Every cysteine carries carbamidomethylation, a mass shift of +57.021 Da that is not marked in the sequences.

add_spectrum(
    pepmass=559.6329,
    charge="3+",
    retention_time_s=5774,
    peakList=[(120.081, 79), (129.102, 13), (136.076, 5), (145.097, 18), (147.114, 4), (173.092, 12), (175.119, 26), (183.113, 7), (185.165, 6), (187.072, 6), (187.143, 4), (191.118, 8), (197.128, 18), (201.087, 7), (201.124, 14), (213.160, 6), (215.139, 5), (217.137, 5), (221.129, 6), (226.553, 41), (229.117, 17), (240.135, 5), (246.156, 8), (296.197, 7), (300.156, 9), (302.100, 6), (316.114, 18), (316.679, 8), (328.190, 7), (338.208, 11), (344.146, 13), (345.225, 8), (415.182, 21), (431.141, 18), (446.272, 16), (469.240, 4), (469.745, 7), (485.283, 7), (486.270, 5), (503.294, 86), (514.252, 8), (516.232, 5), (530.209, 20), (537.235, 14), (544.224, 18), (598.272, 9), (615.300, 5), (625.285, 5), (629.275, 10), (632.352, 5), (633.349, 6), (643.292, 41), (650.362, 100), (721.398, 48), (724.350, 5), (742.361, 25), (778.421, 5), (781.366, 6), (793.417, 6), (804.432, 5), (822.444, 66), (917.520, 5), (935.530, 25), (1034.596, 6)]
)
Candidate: LDDAEVVITAFGTVAR
Certainty: high
Not ruled out: -
Formula: C74H121N19O25
Calculated mass: 1675.8781 Da
Bonds covered: 14 of 15
Protein: 2-oxoacid:ferredoxin oxidoreductase, alpha subunit (Ferpe_0349, H9UAE7)
Precursor neutral mass: 1675.877 Da
Order not fixed by the main ion series: L1-D2
Annotated peaks:
650.362,y6
503.294,y5
120.081,imm(F)
822.444,y8
721.398,y7
643.292,b6
175.119,y1
742.361,b7
935.530,y9
415.182,b4
316.114,DAE internal
431.141,DDAE internal
544.224,b5
197.128,IT-H2O internal
145.097,TA-CO internal
229.117,b2
446.272,y4
201.124,a2
344.146,b3
173.092,TA internal
300.156,AEV internal
246.156,y2
345.225,y3
316.679,y6-H2O(2+)
201.087,AE internal
485.283,y5-H2O
1034.596,y10
213.160,VI internal
302.100,DDA internal
185.165,VI-CO internal
187.072,DA internal
615.300,a6
804.432,y8-H2O
625.285,b6-H2O
516.232,a5
486.270,y5-NH3
917.520,y9-H2O
724.350,b7-H2O
215.139,IT internal
632.352,y6-H2O
187.143,IT-CO internal

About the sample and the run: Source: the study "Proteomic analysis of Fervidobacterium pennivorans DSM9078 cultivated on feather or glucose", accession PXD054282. Sample origin: Fervidobacterium pennivorans DSM 9078. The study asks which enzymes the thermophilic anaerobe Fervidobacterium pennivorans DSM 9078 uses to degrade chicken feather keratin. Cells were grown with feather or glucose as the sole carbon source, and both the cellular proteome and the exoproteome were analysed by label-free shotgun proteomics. The digest was prepared with trypsin. Source instrument: Orbitrap Exploris 480.